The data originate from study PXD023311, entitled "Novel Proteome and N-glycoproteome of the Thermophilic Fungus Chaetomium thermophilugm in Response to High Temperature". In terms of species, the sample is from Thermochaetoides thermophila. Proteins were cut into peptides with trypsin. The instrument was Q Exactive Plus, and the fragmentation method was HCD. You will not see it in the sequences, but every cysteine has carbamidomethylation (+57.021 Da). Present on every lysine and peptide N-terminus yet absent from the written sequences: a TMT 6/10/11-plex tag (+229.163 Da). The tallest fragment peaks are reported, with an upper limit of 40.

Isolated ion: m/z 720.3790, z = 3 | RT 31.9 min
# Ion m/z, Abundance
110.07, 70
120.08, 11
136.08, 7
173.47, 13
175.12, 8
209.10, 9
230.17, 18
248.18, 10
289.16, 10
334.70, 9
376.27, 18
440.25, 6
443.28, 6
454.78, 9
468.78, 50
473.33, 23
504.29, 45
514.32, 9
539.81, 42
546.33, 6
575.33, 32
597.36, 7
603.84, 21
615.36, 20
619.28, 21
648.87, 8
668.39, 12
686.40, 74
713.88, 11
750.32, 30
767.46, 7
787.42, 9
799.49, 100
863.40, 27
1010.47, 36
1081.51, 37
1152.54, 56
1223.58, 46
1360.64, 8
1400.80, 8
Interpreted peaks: 175.12 (y1 +R), 289.16 (y2 +N), 619.28 (y6), 750.32 (y7 +M), 863.40 (y8 +L), 1010.47 (y9 +F), 1081.51 (y10 +A), 1152.54 (y11 +A), 1223.58 (y12 +A), 1360.64 (y13 +H), 443.28 (b3 +AAA), 514.32 (b4 +A), 615.36 (b5 +T), 686.40 (b6 +A), 799.49 (b7 +L), 468.78 (b8^2 +H), 504.29 (b9^2 +A), 539.81 (b10^2 +A), 575.33 (b11^2 +A), 648.87 (b12^2 +F), 597.36 (b5-H2O), 668.39 (b6-H2O), 209.10 (HA internal), 110.07 (immonium H), 120.08 (immonium F), 230.17 (cleaved tag)
Sequence: AAAATALHAAAFLMGGSENR (confident)
Mods: only the fixed ones | Molecular formula: C90[13C]4H152N27[15N]O28S | Calculated mass: 2158.1156 Da | Mass error: -0.2 ppm | Backbone bonds with an ion: 14 of 19 | Taxon: Chaetomium thermophilum | Precursor neutral mass: 2158.115 Da